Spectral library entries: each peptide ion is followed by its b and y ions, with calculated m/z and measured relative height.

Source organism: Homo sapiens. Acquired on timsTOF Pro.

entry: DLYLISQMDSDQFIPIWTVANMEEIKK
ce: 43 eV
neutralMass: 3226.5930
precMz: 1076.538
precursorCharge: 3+
data:
  - {mz: 392.182, intensity: 850, assignment: "b3"}
  - {mz: 505.266, intensity: 1000, assignment: "b4"}
  - {mz: 618.350, intensity: 340, assignment: "b5"}
  - {mz: 705.382, intensity: 458, assignment: "b6"}
  - {mz: 779.919, intensity: 523, assignment: "y13^2"}
  - {mz: 836.461, intensity: 529, assignment: "y14^2"}
  - {mz: 962.498, intensity: 216, assignment: "y8"}
  - {mz: 964.481, intensity: 248, assignment: "b8"}
  - {mz: 1075.054, intensity: 327, assignment: "y18^2"}
  - {mz: 1079.508, intensity: 418, assignment: "b9"}
  - {mz: 1132.567, intensity: 569, assignment: "y19^2"}
  - {mz: 1198.087, intensity: 464, assignment: "y20^2"}
  - {mz: 1305.633, intensity: 235, assignment: "y22^2"}
  - {mz: 1348.693, intensity: 157, assignment: "y11"}
  - {mz: 1362.175, intensity: 418, assignment: "y23^2"}

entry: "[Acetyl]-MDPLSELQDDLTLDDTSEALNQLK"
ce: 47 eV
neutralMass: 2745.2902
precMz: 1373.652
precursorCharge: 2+
data:
  - {mz: 260.197, intensity: 140, assignment: "y2"}
  - {mz: 289.085, intensity: 185, assignment: "b2"}
  - {mz: 386.138, intensity: 413, assignment: "b3"}
  - {mz: 388.255, intensity: 331, assignment: "y3"}
  - {mz: 499.222, intensity: 521, assignment: "b4"}
  - {mz: 502.298, intensity: 1000, assignment: "y4"}
  - {mz: 586.254, intensity: 612, assignment: "b5"}
  - {mz: 615.382, intensity: 868, assignment: "y5"}
  - {mz: 686.420, intensity: 732, assignment: "y6"}
  - {mz: 715.297, intensity: 471, assignment: "b6"}
  - {mz: 815.462, intensity: 197, assignment: "y7"}
  - {mz: 828.381, intensity: 638, assignment: "b7"}
  - {mz: 902.494, intensity: 677, assignment: "y8"}
  - {mz: 956.439, intensity: 148, assignment: "b8"}
  - {mz: 1003.542, intensity: 185, assignment: "y9"}
  - {mz: 1071.466, intensity: 154, assignment: "b9"}
  - {mz: 1118.569, intensity: 207, assignment: "y10"}
  - {mz: 1186.493, intensity: 256, assignment: "b10"}
  - {mz: 1233.596, intensity: 715, assignment: "y11"}
  - {mz: 1299.577, intensity: 293, assignment: "b11"}
  - {mz: 1346.680, intensity: 345, assignment: "y12"}
  - {mz: 1400.625, intensity: 79, assignment: "b12"}
  - {mz: 1447.728, intensity: 321, assignment: "y13"}
  - {mz: 1513.709, intensity: 89, assignment: "b13"}
  - {mz: 1560.812, intensity: 18, assignment: "y14"}
  - {mz: 1628.736, intensity: 18, assignment: "b14"}
  - {mz: 1675.839, intensity: 120, assignment: "y15"}

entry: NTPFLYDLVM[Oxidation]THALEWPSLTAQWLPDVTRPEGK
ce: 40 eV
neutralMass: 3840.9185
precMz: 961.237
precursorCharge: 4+
data:
  - {mz: 430.230, intensity: 638, assignment: "y4"}
  - {mz: 460.219, intensity: 835, assignment: "b4"}
  - {mz: 499.767, intensity: 645, assignment: "y9^2"}
  - {mz: 736.366, intensity: 487, assignment: "b6"}
  - {mz: 786.447, intensity: 428, assignment: "y7"}
  - {mz: 901.474, intensity: 243, assignment: "y8"}
  - {mz: 998.527, intensity: 1000, assignment: "y9"}
  - {mz: 1111.611, intensity: 290, assignment: "y10"}
  - {mz: 1173.577, intensity: 355, assignment: "b20^2"}
  - {mz: 1210.581, intensity: 533, assignment: "b10"}
  - {mz: 1297.690, intensity: 250, assignment: "y11"}
  - {mz: 1390.197, intensity: 243, assignment: "y24^2"}

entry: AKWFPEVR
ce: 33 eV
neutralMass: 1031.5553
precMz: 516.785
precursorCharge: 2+
data:
  - {mz: 274.187, intensity: 467, assignment: "y2"}
  - {mz: 386.219, intensity: 461, assignment: "b3"}
  - {mz: 403.230, intensity: 417, assignment: "y3"}
  - {mz: 500.283, intensity: 56, assignment: "y4"}
  - {mz: 533.287, intensity: 367, assignment: "b4"}
  - {mz: 630.340, intensity: 461, assignment: "b5"}
  - {mz: 647.351, intensity: 1000, assignment: "y5"}
  - {mz: 833.430, intensity: 400, assignment: "y6"}

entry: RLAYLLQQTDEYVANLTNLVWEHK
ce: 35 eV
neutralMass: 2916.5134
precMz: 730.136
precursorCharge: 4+
data:
  - {mz: 341.230, intensity: 456, assignment: "b3"}
  - {mz: 413.214, intensity: 510, assignment: "y3"}
  - {mz: 429.763, intensity: 82, assignment: "b7^2"}
  - {mz: 493.793, intensity: 646, assignment: "b8^2"}
  - {mz: 504.293, intensity: 286, assignment: "b4"}
  - {mz: 570.314, intensity: 694, assignment: "y9^2"}
  - {mz: 599.294, intensity: 986, assignment: "y4"}
  - {mz: 617.377, intensity: 653, assignment: "b5"}
  - {mz: 627.336, intensity: 592, assignment: "y10^2"}
  - {mz: 698.362, intensity: 524, assignment: "y5"}
  - {mz: 712.388, intensity: 612, assignment: "y12^2"}
  - {mz: 730.461, intensity: 1000, assignment: "b6"}
  - {mz: 747.883, intensity: 415, assignment: "b12^2"}
  - {mz: 793.920, intensity: 680, assignment: "y13^2"}
  - {mz: 811.446, intensity: 388, assignment: "y6"}
  - {mz: 858.441, intensity: 673, assignment: "y14^2"}
  - {mz: 858.520, intensity: 837, assignment: "b7"}
  - {mz: 915.955, intensity: 544, assignment: "y15^2"}
  - {mz: 925.489, intensity: 578, assignment: "y7"}
  - {mz: 966.479, intensity: 524, assignment: "y16^2"}
  - {mz: 1026.537, intensity: 782, assignment: "y8"}
  - {mz: 1139.621, intensity: 224, assignment: "y9"}
  - {mz: 1253.664, intensity: 401, assignment: "y10"}
  - {mz: 1324.701, intensity: 415, assignment: "y11"}

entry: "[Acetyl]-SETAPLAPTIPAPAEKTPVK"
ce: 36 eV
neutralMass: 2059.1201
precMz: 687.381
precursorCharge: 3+
data:
  - {mz: 343.234, intensity: 551, assignment: "y3"}
  - {mz: 360.140, intensity: 612, assignment: "b3"}
  - {mz: 431.177, intensity: 347, assignment: "b4"}
  - {mz: 435.258, intensity: 782, assignment: "y8^2"}
  - {mz: 519.303, intensity: 762, assignment: "y10^2"}
  - {mz: 575.845, intensity: 1000, assignment: "y11^2"}
  - {mz: 674.895, intensity: 61, assignment: "y13^2"}
  - {mz: 701.419, intensity: 292, assignment: "y6"}
  - {mz: 710.414, intensity: 837, assignment: "y14^2"}
  - {mz: 772.456, intensity: 347, assignment: "y7"}
  - {mz: 815.482, intensity: 680, assignment: "y16^2"}
  - {mz: 851.001, intensity: 428, assignment: "y17^2"}
  - {mz: 869.509, intensity: 517, assignment: "y8"}
  - {mz: 940.546, intensity: 374, assignment: "y9"}
  - {mz: 1037.599, intensity: 401, assignment: "y10"}

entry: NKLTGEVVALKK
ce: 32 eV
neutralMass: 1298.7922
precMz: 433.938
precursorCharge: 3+
data:
  - {mz: 275.208, intensity: 596, assignment: "y2"}
  - {mz: 356.229, intensity: 356, assignment: "b3"}
  - {mz: 388.292, intensity: 876, assignment: "y3"}
  - {mz: 459.329, intensity: 222, assignment: "y4"}
  - {mz: 558.397, intensity: 1000, assignment: "y5"}
  - {mz: 643.341, intensity: 255, assignment: "b6"}
  - {mz: 742.409, intensity: 582, assignment: "b7"}
  - {mz: 786.508, intensity: 185, assignment: "y7"}
  - {mz: 1057.662, intensity: 33, assignment: "y10"}

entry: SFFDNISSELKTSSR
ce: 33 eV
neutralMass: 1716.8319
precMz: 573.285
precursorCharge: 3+
data:
  - {mz: 346.208, intensity: 602, assignment: "y6^2"}
  - {mz: 349.183, intensity: 551, assignment: "y3"}
  - {mz: 450.231, intensity: 508, assignment: "y4"}
  - {mz: 497.203, intensity: 1000, assignment: "b4"}
  - {mz: 497.762, intensity: 992, assignment: "y9^2"}
  - {mz: 554.304, intensity: 856, assignment: "y10^2"}
  - {mz: 578.326, intensity: 695, assignment: "y5"}
  - {mz: 611.325, intensity: 661, assignment: "y11^2"}
  - {mz: 668.839, intensity: 975, assignment: "y12^2"}
  - {mz: 691.410, intensity: 627, assignment: "y6"}
  - {mz: 742.373, intensity: 1000, assignment: "y13^2"}
  - {mz: 820.452, intensity: 805, assignment: "y7"}
  - {mz: 907.484, intensity: 822, assignment: "y8"}
  - {mz: 994.516, intensity: 652, assignment: "y9"}
  - {mz: 1107.600, intensity: 517, assignment: "y10"}
  - {mz: 1221.643, intensity: 466, assignment: "y11"}

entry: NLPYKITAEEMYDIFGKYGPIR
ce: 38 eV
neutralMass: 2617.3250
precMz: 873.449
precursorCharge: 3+
data:
  - {mz: 288.203, intensity: 692, assignment: "y2"}
  - {mz: 442.277, intensity: 865, assignment: "y4"}
  - {mz: 525.808, intensity: 571, assignment: "y9^2"}
  - {mz: 583.322, intensity: 646, assignment: "y10^2"}
  - {mz: 605.341, intensity: 586, assignment: "y5"}
  - {mz: 729.429, intensity: 579, assignment: "b6"}
  - {mz: 784.869, intensity: 586, assignment: "b13^2"}
  - {mz: 790.457, intensity: 496, assignment: "y7"}
  - {mz: 794.895, intensity: 511, assignment: "y13^2"}
  - {mz: 901.514, intensity: 662, assignment: "b8"}
  - {mz: 937.525, intensity: 481, assignment: "y8"}
  - {mz: 1002.001, intensity: 699, assignment: "y17^2"}
  - {mz: 1050.609, intensity: 496, assignment: "y9"}
  - {mz: 1066.048, intensity: 782, assignment: "y18^2"}
  - {mz: 1117.546, intensity: 1000, assignment: "b19^2"}
  - {mz: 1147.580, intensity: 767, assignment: "y19^2"}
  - {mz: 1159.599, intensity: 398, assignment: "b10"}
  - {mz: 1166.072, intensity: 421, assignment: "b20^2"}
  - {mz: 1196.106, intensity: 594, assignment: "y20^2"}
  - {mz: 1222.614, intensity: 474, assignment: "b21^2"}

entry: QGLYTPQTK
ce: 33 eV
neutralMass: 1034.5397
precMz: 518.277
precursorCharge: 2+
data:
  - {mz: 299.171, intensity: 439, assignment: "b3"}
  - {mz: 376.219, intensity: 610, assignment: "y3"}
  - {mz: 462.235, intensity: 789, assignment: "b4"}
  - {mz: 473.272, intensity: 1000, assignment: "y4"}
  - {mz: 574.320, intensity: 878, assignment: "y5"}
  - {mz: 737.383, intensity: 708, assignment: "y6"}
  - {mz: 788.394, intensity: 488, assignment: "b7"}
  - {mz: 850.467, intensity: 285, assignment: "y7"}

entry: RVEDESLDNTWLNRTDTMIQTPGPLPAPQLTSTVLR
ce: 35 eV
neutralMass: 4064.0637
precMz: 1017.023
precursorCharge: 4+
data:
  - {mz: 507.801, intensity: 929, assignment: "y9^2"}
  - {mz: 591.846, intensity: 314, assignment: "y11^2"}
  - {mz: 676.399, intensity: 622, assignment: "y6"}
  - {mz: 696.914, intensity: 622, assignment: "y13^2"}
  - {mz: 773.951, intensity: 622, assignment: "y15^2"}
  - {mz: 824.475, intensity: 622, assignment: "y16^2"}
  - {mz: 864.919, intensity: 700, assignment: "b14^2"}
  - {mz: 1085.631, intensity: 179, assignment: "y10"}
  - {mz: 1089.000, intensity: 386, assignment: "b18^2"}
  - {mz: 1145.542, intensity: 664, assignment: "b19^2"}
  - {mz: 1159.523, intensity: 336, assignment: "b10"}
  - {mz: 1182.684, intensity: 414, assignment: "y11"}
  - {mz: 1209.571, intensity: 336, assignment: "b20^2"}
  - {mz: 1260.095, intensity: 1000, assignment: "b21^2"}
  - {mz: 1337.132, intensity: 628, assignment: "b23^2"}
  - {mz: 1442.201, intensity: 579, assignment: "b25^2"}

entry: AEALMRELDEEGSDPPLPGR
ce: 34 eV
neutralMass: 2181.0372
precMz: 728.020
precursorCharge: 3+
data:
  - {mz: 201.087, intensity: 562, assignment: "b2"}
  - {mz: 272.124, intensity: 771, assignment: "b3"}
  - {mz: 318.695, intensity: 529, assignment: "y6^2"}
  - {mz: 329.193, intensity: 542, assignment: "y3"}
  - {mz: 457.742, intensity: 1000, assignment: "b8^2"}
  - {mz: 539.330, intensity: 595, assignment: "y5"}
  - {mz: 579.777, intensity: 771, assignment: "b10^2"}
  - {mz: 636.383, intensity: 739, assignment: "y6"}
  - {mz: 644.298, intensity: 863, assignment: "b11^2"}
  - {mz: 672.350, intensity: 137, assignment: "b6"}
  - {mz: 751.410, intensity: 359, assignment: "y7"}
  - {mz: 773.838, intensity: 353, assignment: "b14^2"}
  - {mz: 899.425, intensity: 497, assignment: "y16^2"}
  - {mz: 914.476, intensity: 418, assignment: "b8"}
  - {mz: 991.486, intensity: 706, assignment: "y18^2"}
  - {mz: 1024.506, intensity: 359, assignment: "y10"}
  - {mz: 1029.503, intensity: 301, assignment: "b9"}
  - {mz: 1158.546, intensity: 301, assignment: "b10"}
  - {mz: 1546.669, intensity: 542, assignment: "b14"}

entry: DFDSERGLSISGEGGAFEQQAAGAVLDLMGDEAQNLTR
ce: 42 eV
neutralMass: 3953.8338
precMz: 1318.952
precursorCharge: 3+
data:
  - {mz: 378.130, intensity: 96, assignment: "b3"}
  - {mz: 702.389, intensity: 1000, assignment: "y6"}
  - {mz: 787.896, intensity: 724, assignment: "y14^2"}
  - {mz: 1003.480, intensity: 564, assignment: "y9"}
  - {mz: 1127.006, intensity: 745, assignment: "b22^2"}
  - {mz: 1155.517, intensity: 819, assignment: "b23^2"}
  - {mz: 1191.036, intensity: 691, assignment: "b24^2"}
  - {mz: 1247.605, intensity: 776, assignment: "y11"}
  - {mz: 1264.580, intensity: 319, assignment: "b12"}
  - {mz: 1505.198, intensity: 96, assignment: "b30^2"}
  - {mz: 1518.222, intensity: 96, assignment: "y30^2"}